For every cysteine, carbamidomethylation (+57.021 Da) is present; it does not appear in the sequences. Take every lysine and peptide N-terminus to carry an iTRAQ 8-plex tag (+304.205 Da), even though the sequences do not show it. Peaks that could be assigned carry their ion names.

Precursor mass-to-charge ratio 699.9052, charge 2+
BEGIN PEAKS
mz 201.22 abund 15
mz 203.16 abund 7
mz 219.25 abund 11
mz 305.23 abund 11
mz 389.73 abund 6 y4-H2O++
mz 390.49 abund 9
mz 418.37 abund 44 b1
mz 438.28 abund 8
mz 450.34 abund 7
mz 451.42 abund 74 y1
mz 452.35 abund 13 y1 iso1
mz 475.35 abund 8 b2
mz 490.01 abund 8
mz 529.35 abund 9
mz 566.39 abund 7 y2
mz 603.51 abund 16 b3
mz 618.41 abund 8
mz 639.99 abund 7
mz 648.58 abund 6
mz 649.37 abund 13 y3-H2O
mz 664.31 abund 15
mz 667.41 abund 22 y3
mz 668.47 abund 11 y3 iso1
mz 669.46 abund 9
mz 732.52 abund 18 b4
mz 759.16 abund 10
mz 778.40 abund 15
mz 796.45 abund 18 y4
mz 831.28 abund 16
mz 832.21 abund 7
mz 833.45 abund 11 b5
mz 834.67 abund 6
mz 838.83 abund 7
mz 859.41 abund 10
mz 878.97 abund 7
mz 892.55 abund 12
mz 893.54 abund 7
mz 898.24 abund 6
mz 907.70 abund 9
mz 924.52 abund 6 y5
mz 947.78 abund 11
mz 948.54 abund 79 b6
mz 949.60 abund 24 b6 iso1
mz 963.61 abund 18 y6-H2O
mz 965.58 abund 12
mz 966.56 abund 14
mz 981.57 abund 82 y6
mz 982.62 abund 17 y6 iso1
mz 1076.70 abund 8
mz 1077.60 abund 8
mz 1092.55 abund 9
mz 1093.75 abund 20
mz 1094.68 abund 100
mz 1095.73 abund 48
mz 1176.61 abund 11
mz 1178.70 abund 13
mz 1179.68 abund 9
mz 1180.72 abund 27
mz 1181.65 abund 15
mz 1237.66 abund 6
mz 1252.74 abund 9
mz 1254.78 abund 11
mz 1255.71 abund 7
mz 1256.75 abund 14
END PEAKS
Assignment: IGQETDK (85%); LGQETDK (10%)
Formula: C46[13C]14H103N15[15N]2O20; Precursor error: -1.2 ppm; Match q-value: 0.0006; Neutral mass: 1397.796 Da; Order taken from the database: none

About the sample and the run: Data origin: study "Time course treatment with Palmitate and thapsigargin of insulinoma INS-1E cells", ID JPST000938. The sample analysed here came from Rattus rattus. Protease: trypsin. The measurements used LTQ Orbitrap Velos as the mass spectrometer and CID for fragmentation. Expect fragment mass errors of up to 0.5 m/z.